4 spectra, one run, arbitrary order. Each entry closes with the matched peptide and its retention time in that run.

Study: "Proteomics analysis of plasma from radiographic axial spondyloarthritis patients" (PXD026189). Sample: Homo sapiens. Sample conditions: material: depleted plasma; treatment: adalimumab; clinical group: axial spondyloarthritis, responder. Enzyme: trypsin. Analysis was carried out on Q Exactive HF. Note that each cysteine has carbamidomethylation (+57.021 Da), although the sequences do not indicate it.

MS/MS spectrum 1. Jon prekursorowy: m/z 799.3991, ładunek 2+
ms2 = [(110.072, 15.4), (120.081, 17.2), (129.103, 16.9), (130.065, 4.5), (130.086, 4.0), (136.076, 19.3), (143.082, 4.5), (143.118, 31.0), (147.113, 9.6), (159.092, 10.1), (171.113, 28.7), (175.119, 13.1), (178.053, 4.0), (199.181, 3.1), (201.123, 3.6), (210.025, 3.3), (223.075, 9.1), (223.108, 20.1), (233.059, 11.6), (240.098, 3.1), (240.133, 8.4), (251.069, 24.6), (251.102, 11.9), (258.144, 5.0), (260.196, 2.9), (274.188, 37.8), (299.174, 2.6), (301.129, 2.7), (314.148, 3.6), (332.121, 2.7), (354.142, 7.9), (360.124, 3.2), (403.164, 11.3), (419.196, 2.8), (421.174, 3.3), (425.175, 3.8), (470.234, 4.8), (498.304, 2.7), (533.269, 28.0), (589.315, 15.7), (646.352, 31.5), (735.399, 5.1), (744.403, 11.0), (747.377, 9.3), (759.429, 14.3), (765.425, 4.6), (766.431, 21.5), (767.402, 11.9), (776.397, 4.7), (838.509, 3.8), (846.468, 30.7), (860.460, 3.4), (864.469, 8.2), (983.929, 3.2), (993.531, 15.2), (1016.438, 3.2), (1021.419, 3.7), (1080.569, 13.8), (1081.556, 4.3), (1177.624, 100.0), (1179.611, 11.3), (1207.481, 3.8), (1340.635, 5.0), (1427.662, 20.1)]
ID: AVSM(diox)PSFSILGSDVR
Confidence: high, 90%
Marked peaks:
m/z 175.12: y1
m/z 274.19: y2
m/z 533.27: y5
m/z 646.35: y6
m/z 759.43: y7
m/z 846.47: y8
m/z 993.53: y9
m/z 1080.57: y10
m/z 1177.62: y11
m/z 589.32: y11++
m/z 1340.64: y12
m/z 171.11: b2
m/z 258.14: b3
m/z 421.17: b4
m/z 240.13: b3-H2O
m/z 403.16: b4-H2O
m/z 143.12: a2
m/z 201.12: internal-SI
m/z 223.08: internal-SM(diox)-CO
m/z 233.06: internal-SM(diox)-H2O
m/z 251.07: internal-SM(diox)
m/z 120.08: Imm-F
Retention time: 72.3 min

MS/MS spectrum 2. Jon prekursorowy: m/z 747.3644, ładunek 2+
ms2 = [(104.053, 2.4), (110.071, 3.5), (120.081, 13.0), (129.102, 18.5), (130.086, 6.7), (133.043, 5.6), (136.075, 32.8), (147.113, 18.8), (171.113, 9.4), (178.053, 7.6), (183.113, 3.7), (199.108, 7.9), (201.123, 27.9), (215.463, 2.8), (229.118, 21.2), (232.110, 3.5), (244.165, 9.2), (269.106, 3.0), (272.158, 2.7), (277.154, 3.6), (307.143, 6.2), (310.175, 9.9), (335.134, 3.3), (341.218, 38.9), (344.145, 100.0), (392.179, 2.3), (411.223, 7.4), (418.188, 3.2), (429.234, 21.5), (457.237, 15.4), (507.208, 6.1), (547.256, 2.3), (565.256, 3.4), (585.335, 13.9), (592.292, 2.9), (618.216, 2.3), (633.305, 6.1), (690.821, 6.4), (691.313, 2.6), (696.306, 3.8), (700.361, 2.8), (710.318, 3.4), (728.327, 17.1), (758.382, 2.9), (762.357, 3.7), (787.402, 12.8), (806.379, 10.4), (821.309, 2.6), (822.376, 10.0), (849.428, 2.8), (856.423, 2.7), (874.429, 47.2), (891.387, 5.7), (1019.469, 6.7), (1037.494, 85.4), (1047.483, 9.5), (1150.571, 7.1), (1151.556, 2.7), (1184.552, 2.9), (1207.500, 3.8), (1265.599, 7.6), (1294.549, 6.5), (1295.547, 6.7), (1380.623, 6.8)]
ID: LDN(deam)IYSSDKFYK
Confidence: very high, 99%
Marked peaks:
m/z 147.11: y1
m/z 310.18: y2
m/z 585.34: y4
m/z 700.36: y5
m/z 787.40: y6
m/z 874.43: y7
m/z 1150.57: y9
m/z 1265.60: y10
m/z 633.31: y10++
m/z 1380.62: y11
m/z 690.82: y11++
m/z 229.12: b2
m/z 344.15: b3
m/z 457.24: b4
m/z 1037.49: b9
m/z 1184.55: b10
m/z 129.10: y1-H2O
m/z 130.09: y1-NH3
m/z 856.42: y7-H2O
m/z 891.39: b8-H2O
m/z 1019.47: b9-H2O
m/z 201.12: a2
m/z 429.23: a4
m/z 277.15: internal-IY
m/z 392.18: internal-N(deam)IY
m/z 507.21: internal-DN(deam)IY
m/z 120.08: Imm-F
m/z 136.08: Imm-Y
Retention time: 45.8 min

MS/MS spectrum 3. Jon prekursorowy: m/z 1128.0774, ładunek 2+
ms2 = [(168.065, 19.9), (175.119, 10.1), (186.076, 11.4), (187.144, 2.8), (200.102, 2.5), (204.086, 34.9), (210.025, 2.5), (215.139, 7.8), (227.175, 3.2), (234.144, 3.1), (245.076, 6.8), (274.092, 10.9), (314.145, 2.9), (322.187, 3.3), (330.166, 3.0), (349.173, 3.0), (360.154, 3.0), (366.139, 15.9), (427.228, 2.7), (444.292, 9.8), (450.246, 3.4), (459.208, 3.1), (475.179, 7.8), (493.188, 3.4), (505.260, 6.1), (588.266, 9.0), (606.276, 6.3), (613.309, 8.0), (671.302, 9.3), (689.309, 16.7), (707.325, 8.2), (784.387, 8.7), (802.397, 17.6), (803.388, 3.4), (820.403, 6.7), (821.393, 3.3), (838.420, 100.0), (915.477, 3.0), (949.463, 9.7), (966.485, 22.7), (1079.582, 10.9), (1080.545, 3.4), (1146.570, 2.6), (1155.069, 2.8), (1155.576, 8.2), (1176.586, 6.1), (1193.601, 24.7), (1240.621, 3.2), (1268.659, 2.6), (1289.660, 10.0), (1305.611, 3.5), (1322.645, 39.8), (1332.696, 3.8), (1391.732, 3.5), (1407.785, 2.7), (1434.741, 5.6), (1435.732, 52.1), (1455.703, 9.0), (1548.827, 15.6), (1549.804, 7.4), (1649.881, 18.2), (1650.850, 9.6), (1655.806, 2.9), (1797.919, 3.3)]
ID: TLDEFTIIQ(deam)NLQPQYQFR
Confidence: very high, 98%
Marked peaks:
m/z 175.12: y1
m/z 322.19: y2
m/z 450.25: y3
m/z 613.31: y4
m/z 838.42: y6
m/z 966.49: y7
m/z 1193.60: y9
m/z 1322.65: y10
m/z 1435.73: y11
m/z 1548.83: y12
m/z 215.14: b2
m/z 330.17: b3
m/z 459.21: b4
m/z 606.28: b5
m/z 707.33: b6
m/z 820.40: b7
m/z 1176.59: b10
m/z 1289.66: b11
m/z 821.39: y6-NH3
m/z 1305.61: y10-NH3
m/z 588.27: b5-H2O
m/z 689.31: b6-H2O
m/z 802.40: b7-H2O
m/z 915.48: b8-H2O
m/z 187.14: a2
m/z 227.18: internal-II
m/z 245.08: internal-DE
Retention time: 85.4 min

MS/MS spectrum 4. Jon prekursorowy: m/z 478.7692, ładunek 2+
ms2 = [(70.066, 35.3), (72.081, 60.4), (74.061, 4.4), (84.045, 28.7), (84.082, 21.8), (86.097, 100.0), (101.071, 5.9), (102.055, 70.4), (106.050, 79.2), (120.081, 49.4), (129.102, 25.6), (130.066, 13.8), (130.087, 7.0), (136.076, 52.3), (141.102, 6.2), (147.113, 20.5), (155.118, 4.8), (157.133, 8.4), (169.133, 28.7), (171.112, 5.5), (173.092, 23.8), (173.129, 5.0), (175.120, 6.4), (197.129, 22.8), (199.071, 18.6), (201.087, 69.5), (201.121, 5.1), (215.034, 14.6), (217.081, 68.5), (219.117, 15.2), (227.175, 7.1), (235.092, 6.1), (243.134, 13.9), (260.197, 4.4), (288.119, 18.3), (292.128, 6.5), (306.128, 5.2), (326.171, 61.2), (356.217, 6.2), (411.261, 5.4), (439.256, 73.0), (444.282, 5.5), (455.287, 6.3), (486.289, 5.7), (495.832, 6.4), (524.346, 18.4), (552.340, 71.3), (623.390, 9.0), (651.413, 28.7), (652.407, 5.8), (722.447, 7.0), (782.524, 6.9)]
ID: PVELLVAES
Confidence: very high, 99%
Marked peaks:
m/z 106.05: y1
m/z 235.09: y2
m/z 306.13: y3
m/z 197.13: b2
m/z 326.17: b3
m/z 439.26: b4
m/z 552.34: b5
m/z 651.41: b6
m/z 722.45: b7
m/z 217.08: y2-H2O
m/z 288.12: y3-H2O
m/z 169.13: a2
m/z 411.26: a4
m/z 524.35: a5
m/z 171.11: internal-VA
m/z 173.09: internal-AE-CO
m/z 201.09: internal-AE
m/z 227.18: internal-LL
m/z 243.13: internal-EL
m/z 356.22: internal-ELL
m/z 455.29: internal-VELL
m/z 70.07: Imm-P
m/z 72.08: Imm-V
m/z 84.05: Imm-E-H2O
m/z 86.10: Imm-L/I
m/z 102.06: Imm-E
Retention time: 72.3 min